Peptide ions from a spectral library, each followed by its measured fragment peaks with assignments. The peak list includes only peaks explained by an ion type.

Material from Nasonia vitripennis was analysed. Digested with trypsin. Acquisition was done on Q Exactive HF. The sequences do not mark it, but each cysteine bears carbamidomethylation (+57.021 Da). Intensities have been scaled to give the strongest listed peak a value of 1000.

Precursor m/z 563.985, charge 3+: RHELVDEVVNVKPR
175.119/959 y1
272.171/248 y2
307.191/133 y5²⁺
356.726/170 y6²⁺
375.697/358 b6²⁺
400.266/312 y3
440.219/857 b7²⁺
489.751/201 b8²⁺
499.334/238 y4
536.297/194 b4
596.352/172 y5-NH3
613.376/1000 y5
695.422/140 y6-NH3
712.446/665 y6
750.385/313 b6
879.430/750 b7
978.498/454 b8
Probability: 0.99

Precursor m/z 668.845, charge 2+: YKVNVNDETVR
136.075/225 Y immonium
175.118/155 y1
292.165/444 b2
373.223/57 b3-H2O
391.232/181 b3
504.277/162 y4
587.310/238 y10²⁺
660.328/88 precursor-NH3²⁺
733.343/256 y6
832.416/192 y7
929.436/51 y8-NH3
946.453/639 y8
1045.524/1000 y9
Probability: 0.99

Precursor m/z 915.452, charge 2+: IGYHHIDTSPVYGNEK
129.102/567 y1-H2O
130.086/138 y1-NH3
136.075/259 Y immonium
147.113/349 y1
258.144/172 y2-H2O
275.123/96 HH internal
276.154/199 y2
335.135/89 YGN internal
373.171/185 y3-NH3
390.196/188 y3
430.192/96 y4-NH3
443.242/570 a4
447.218/785 y4
471.236/642 b4
580.299/462 a5
608.293/944 b5
610.284/1000 y5
680.331/355 y12²⁺
721.377/672 b6
748.861/483 y13²⁺
806.405/597 y7
836.406/385 b7
893.429/253 y8
906.444/459 precursor-H2O²⁺
937.446/194 b8
994.479/469 y9
1006.469/291 b9-H2O
1024.485/345 b9
1109.512/749 y10
1192.604/96 a11
1220.599/550 b11
1222.594/799 y11
1359.660/958 y12
Probability: 0.90

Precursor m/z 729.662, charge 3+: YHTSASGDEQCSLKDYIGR
175.119/161 y1
232.141/62 y2
273.132/93 a2
301.129/1000 b2
402.175/95 b3
508.288/106 y4
623.311/204 y5
684.828/77 y11²⁺
723.659/115 precursor-H2O³⁺
751.404/107 y6
805.369/75 y14-H2O²⁺
814.369/92 y14²⁺
849.882/181 y15²⁺
893.399/252 y16²⁺
934.909/93 y17-H2O²⁺
943.928/520 y17²⁺
1111.537/110 y9
Probability: 0.99